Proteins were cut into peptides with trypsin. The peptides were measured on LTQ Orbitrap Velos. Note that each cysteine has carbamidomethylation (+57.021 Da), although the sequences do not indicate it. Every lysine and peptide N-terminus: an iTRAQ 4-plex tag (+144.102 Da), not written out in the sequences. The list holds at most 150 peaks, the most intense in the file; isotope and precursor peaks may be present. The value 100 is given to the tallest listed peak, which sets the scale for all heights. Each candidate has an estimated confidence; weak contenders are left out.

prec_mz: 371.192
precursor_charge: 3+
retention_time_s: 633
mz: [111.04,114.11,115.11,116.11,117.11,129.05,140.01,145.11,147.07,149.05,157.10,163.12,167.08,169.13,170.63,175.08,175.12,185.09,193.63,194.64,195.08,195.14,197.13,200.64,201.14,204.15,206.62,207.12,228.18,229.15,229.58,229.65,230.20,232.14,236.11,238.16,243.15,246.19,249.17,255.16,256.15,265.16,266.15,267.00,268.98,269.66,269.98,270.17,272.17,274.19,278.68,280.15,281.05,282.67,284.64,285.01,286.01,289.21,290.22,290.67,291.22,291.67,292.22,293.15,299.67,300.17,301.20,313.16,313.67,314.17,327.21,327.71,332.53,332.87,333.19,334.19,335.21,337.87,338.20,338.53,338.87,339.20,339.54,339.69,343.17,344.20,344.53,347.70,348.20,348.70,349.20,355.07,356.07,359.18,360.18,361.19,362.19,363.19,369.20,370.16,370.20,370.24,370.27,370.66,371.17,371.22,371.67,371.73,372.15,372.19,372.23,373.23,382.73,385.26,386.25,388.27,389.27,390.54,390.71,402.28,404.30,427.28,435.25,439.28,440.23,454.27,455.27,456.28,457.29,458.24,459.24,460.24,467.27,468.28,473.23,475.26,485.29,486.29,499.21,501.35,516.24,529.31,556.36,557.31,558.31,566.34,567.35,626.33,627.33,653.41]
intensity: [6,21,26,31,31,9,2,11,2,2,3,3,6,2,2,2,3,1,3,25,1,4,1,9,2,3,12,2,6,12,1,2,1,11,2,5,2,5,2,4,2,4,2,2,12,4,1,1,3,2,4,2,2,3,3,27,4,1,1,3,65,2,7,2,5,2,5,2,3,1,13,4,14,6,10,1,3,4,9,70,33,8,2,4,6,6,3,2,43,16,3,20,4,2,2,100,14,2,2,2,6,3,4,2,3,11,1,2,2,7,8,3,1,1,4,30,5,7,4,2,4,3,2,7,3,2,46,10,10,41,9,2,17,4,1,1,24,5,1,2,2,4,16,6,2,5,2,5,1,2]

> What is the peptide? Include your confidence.
  SEPVS(+79.97)PK	99%

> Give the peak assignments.
114.11 reporter, 115.11 reporter, 116.11 reporter, 117.11 reporter, 145.11 whole tag, 169.13 int PV-CO, 194.64 y2++, 195.14 y2++ M+1, 197.13 int PV, 204.15 a1+, 229.15 y3-H3PO4++, 229.65 y3-H3PO4++ M+1, 232.14 b1+, 274.19 y1-NH3+, 278.68 y4-H3PO4++, 291.22 y1+, 292.22 y1+ M+1, 327.21 y5-H3PO4++, 327.71 y5-H3PO4++ M+1, 333.19 a2+, 334.19 a2+ M+1, 338.53 precursor-H3PO4+++, 338.87 precursor-H3PO4+++ M+1, 343.17 b2-H2O+, 361.19 b2+, 362.19 b2+ M+1, 363.19 b2+ M+2, 388.27 y2+, 389.27 y2+ M+1, 440.23 b3-H2O+, 457.29 y3-H3PO4+, 458.24 b3+, 459.24 b3+ M+1, 460.24 b3+ M+2, 529.31 a4+, 556.36 y4-H3PO4+, 557.31 b4+, 558.31 b4+ M+1, 626.33 b5-H3PO4+, 627.33 b5-H3PO4+ M+1, 653.41 y5-H3PO4+

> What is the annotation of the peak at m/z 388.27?
The signal at m/z 388.27 corresponds to y2+, namely the last 2 residues (PK), charge 1+.